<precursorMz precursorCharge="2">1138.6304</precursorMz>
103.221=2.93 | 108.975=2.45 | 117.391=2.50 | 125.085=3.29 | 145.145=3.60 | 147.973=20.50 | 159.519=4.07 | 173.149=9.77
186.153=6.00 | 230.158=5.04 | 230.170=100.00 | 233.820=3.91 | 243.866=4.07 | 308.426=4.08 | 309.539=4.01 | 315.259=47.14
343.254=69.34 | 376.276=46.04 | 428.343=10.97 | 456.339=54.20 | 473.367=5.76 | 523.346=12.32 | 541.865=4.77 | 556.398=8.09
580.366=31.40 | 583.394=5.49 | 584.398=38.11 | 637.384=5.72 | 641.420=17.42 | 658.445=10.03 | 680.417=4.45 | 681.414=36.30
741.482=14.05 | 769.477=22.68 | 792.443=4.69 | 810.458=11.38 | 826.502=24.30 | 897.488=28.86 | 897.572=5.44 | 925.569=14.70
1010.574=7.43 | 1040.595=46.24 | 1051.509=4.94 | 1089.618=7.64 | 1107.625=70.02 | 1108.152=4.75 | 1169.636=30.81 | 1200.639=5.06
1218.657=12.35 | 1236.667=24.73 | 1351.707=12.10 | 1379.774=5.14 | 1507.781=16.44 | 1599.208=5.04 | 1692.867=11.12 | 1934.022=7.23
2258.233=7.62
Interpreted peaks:
y1+ +K(+229.16) 376.276
y2+ +F 523.346
y3+ +G 580.366
y4+ +T 681.414
y5+ +E 810.458
y6+ +S 897.488
y7+ +L 1010.574
y8+ +P 1107.625
y9+ +E 1236.667
y10+ +D 1351.707
y12+ +GV 1507.781
y14+ +GQ 1692.867
y16+ +IQ 1934.022
b1+ +(+229.16)-I 343.254
b2+ +I 456.339
b3+ +Q 584.398
b4+ +G 641.420
b5+ +Q 769.477
b6+ +G 826.502
b7+ +V 925.569
b8+ +D 1040.595
b9+ +E 1169.636
b11+ +PL 1379.774
y5-H2O+ 792.443
y8-H2O+ 1089.618
y9-H2O+ 1218.657
a1+ 315.259
a2+ 428.343
a3+ 556.398
a5+ 741.482
a7+ 897.572
cleaved tag 230.170
Likeliest peptide: (+229.16)-IIQGQGVDEPLSETGFK(+229.16) (99%)
Calculated monoisotopic mass: 2275.2466 Da
Precursor error: -0.1 ppm
Intensity explained: 86%
Bonds covered: 16 of 16
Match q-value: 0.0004
From protein: Fructose-2,6-bisphosphatase TIGAR (TIGAR, A0A8C0TN64)
Position in protein: 69-85
Organism: Canis lupus

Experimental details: Sampled organism(s): Canis lupus familiaris. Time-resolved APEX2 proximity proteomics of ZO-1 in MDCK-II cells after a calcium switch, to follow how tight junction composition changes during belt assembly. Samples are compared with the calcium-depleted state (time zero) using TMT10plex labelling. Conditions of this sample: strain: MDCK-II. The digesting enzyme was trypsin. Instrument of acquisition: Orbitrap Fusion Lumos.